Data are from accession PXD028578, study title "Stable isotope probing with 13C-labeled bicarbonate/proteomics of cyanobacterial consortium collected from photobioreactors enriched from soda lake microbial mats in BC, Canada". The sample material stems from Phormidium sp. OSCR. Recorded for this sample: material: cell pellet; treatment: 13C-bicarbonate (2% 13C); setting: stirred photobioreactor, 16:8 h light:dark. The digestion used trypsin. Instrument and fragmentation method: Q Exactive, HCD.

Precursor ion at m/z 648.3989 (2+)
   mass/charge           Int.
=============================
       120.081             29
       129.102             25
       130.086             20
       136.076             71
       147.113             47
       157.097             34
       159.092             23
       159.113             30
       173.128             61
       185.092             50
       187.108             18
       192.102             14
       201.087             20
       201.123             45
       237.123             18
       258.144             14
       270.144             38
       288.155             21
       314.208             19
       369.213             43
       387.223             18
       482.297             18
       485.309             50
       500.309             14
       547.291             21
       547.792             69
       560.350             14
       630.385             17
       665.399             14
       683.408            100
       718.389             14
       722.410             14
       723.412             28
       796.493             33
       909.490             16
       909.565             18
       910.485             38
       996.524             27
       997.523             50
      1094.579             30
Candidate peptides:
1. SVTVLIPTPLQK (0.99)
Mods: none; Formula: C60H106N14O17; Calculated mass: 1294.7860 Da; Precursor mass error: -2.2 ppm; Intensity explained: 42%; Bond coverage: 7 of 11; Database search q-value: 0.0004; Observed mass: 1294.783 Da; Residues the ladder does not order: S1-V2, P7-T8, P9-Q11
Peak assignments: y1 = 147.113 | y4 = 485.309 | y6 = 683.408 | y7 = 796.493 | b2 = 187.108 | b3 = 288.155 | b4 = 387.223 | b5 = 500.309 | y1-H2O = 129.102 | y1-NH3 = 130.086 | y2-NH3 = 258.144 | y6-H2O = 665.399 | b3-H2O = 270.144 | b4-H2O = 369.213 | b5-H2O = 482.297 | a2 = 159.113 | int. TVL = 314.208